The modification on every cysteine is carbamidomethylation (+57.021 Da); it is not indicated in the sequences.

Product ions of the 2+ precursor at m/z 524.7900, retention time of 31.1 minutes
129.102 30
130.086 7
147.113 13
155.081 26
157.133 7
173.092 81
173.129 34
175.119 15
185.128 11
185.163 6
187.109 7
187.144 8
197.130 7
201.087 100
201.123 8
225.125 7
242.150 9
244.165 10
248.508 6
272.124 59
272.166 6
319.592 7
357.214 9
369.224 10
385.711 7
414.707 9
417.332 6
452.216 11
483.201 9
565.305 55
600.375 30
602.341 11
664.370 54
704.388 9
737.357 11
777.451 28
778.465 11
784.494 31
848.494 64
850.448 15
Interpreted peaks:
ion	m/z
y1	147.11
y4	452.22
y5	565.31
y6	664.37
y7	777.45
y8	848.49
b2	201.09
b3	272.12
y1-H2O	129.10
y1-NH3	130.09
y6-CH4SO	600.38
y8-CH4SO	784.49
a2	173.09
internal AL-CO	157.13
internal AL	185.13
Match: AEALVLM(ox)GTK [99%]
PTMs: oxidation on M7
Share of listed intensity explained: 69%
Bond coverage: 6 of 9
Observed mass: 1047.565 Da
Stretches of unproven order: A1-E2, M7-T9

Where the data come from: organism=Homo sapiens. Proteins were proteolysed with trypsin. Fragmentation by HCD.